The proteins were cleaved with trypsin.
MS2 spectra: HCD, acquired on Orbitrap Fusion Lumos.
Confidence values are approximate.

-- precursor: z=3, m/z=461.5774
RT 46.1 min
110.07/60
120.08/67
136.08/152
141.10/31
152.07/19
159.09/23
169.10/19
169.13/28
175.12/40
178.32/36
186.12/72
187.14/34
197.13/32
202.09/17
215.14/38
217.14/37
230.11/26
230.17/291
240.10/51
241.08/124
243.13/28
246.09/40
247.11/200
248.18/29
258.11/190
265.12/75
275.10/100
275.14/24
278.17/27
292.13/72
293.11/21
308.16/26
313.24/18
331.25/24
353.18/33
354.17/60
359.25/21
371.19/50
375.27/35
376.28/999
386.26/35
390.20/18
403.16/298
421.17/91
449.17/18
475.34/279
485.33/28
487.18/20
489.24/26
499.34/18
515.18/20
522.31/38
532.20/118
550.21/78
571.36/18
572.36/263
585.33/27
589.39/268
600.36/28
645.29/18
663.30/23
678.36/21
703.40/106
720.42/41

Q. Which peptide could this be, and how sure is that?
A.
1. (ac)-MTQELSFQK(tmt): 95%

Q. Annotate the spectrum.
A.
imm F 120.08
intact tag 230.17
a_2 247.11
b_2 275.10
int(QEL-H2O) 353.18
y_1-NH3 359.25
int(QEL) 371.19
y_1 376.28
b_3 403.16
b_4-NH3 515.18
b_4 532.20
b_5 645.29
y_4-H2O 720.42

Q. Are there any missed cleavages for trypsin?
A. The peptide contains none.

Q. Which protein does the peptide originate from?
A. Putative protein ARB2BP (ARB2BP, A6NC97), residues 1 to 9.

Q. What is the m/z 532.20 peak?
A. The peak at m/z 532.20 belongs to b_4, i.e. the first 4 residues (MTQE), charge 1+.

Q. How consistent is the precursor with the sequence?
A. The theoretical value, m/z 461.5778, yields a relative error of -0.8 ppm.